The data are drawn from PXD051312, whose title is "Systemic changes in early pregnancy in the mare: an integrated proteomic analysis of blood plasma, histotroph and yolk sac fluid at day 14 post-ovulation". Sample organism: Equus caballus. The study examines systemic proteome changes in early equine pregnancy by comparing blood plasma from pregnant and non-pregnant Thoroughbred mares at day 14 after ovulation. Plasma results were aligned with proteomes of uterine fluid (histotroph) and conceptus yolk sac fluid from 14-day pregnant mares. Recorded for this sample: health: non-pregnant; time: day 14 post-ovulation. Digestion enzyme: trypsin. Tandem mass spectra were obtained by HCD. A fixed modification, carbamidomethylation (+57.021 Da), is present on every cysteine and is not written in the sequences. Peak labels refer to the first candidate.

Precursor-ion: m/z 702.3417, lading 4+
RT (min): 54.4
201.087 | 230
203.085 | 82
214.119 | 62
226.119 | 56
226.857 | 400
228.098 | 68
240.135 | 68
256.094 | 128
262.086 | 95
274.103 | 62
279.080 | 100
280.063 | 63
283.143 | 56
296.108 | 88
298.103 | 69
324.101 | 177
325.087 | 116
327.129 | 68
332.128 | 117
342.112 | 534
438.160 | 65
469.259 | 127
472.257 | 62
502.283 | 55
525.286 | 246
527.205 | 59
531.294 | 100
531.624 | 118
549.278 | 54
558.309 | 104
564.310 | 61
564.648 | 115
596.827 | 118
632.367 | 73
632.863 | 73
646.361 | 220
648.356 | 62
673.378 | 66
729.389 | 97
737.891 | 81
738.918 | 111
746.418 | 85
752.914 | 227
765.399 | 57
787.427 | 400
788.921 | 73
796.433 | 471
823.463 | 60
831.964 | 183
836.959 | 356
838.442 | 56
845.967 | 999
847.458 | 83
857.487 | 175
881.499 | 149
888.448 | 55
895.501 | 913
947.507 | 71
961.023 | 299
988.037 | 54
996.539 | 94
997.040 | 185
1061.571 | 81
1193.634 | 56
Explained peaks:
  342.112 y2
  472.257 b4
  729.389 b7
  857.487 b8
  596.827 b11++
  646.361 b12++
  469.259 b13+++
  752.914 b14++
  502.283 b14+++
  796.433 b15++
  531.294 b15+++
  845.967 b16++
  564.310 b16+++
  895.501 b17++
  961.023 b18++
  996.539 b19++
  324.101 y2-H2O
  787.427 b15-H2O++
  836.959 b16-H2O++
  988.037 b19-NH3++
  201.087 internal AE
  203.085 internal MA
  214.119 internal VN
  256.094 internal DGT-H2O
  262.086 internal TC
  274.103 internal DGT
  332.128 internal MAE
  549.278 internal PTHVN
  531.624 b15+++ isotope
  564.648 b16+++ isotope
  997.040 b19++ isotope
ID: SIDRLSGKPTHVNVSVVMAEADGTCY
Match confidence: high, 99%
PTMs: only the fixed ones
Calculated mass: 2805.3426 Da
Mass error: -1.7 ppm
Backbone bonds with an ion: 13 of 25
Precursor neutral mass: 2805.338 Da
Residues the ladder does not order: S1-R4, L5-G7, P9-H11, E20-T24, C25-Y26